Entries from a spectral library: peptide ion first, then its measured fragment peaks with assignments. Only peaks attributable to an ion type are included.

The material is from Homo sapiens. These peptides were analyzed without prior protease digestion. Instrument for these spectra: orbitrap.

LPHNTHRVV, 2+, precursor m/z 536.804
110.071	41	immonium H
183.149	5	a2+
207.124	5	int(PH-CO)
211.144	3	b2+
235.119	18	int(PH)
252.109	8	int(HN)
330.192	5	b3-H2O+
348.203	4	b3+
373.255	4	y3+
422.731	5	y7-H2O++
510.315	10	y4+
611.362	26	y5+
707.394	3	y6-H2O+
708.378	10	y6-NH3+
725.405	79	y6+
743.368	4	int(PHNTHR)
845.436	11	y7-NH3+
862.464	100	y7+
941.506	4	y8-H2O+
959.514	30	y8+
Confidence: high

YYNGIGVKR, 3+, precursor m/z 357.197
136.076	100	immonium Y
172.072	6	int(NG)
175.119	12	y1+
230.156	3	y4++
299.139	6	a2+
303.214	3	y2+
335.135	4	int(YNG)
442.276	2	y4-NH3+
459.304	30	y4+
572.388	5	y5+
629.409	21	y6+
726.425	7	y7-NH3+
743.452	10	y7+
Confidence: high